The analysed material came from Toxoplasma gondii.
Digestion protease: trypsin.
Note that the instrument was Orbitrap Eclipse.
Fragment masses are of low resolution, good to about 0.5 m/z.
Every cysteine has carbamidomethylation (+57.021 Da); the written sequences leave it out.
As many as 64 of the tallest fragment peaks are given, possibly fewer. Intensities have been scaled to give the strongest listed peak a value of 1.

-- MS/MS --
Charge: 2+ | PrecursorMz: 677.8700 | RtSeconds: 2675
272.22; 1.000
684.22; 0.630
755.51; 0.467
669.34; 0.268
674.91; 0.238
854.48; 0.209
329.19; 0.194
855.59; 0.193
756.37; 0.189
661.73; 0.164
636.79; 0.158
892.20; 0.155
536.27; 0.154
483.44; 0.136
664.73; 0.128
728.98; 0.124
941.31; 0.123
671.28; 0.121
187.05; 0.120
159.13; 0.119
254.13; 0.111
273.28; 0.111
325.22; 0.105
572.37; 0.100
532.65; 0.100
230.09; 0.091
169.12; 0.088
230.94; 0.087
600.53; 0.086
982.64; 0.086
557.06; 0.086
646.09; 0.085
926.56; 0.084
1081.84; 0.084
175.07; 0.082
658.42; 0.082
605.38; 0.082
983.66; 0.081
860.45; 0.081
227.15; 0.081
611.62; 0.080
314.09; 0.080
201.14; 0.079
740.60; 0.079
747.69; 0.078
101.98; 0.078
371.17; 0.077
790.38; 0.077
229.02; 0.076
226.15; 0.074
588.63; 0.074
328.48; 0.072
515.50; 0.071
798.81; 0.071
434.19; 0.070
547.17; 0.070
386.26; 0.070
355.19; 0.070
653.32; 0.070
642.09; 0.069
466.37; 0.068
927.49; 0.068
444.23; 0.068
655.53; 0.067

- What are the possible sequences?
  SALTQVAPVTDPR (confident, 99%)

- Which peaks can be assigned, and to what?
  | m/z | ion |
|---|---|
| 175.07 | y1+ |
| 684.22 | y6+ |
| 755.51 | y7+ |
| 854.48 | y8+ |
| 982.64 | y9+ |
| 159.13 | b2+ |
| 671.28 | b7+ |
| 355.19 | b4-H2O+ |
| 653.32 | b7-H2O+ |
| 572.37 | a6+ |
| 254.13 | b3-H2O+ or y2-H2O+ |
| 272.22 | y2+ or b3+ |
| 756.37 | y7+ isotope |

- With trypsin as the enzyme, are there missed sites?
  No site was missed.

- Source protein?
  Myosin G (TGME49_314780, A0A125YV37), residues 50 to 62.

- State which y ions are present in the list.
  y1, y6, y7, y8 and y9.

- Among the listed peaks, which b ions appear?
  b2 and b7.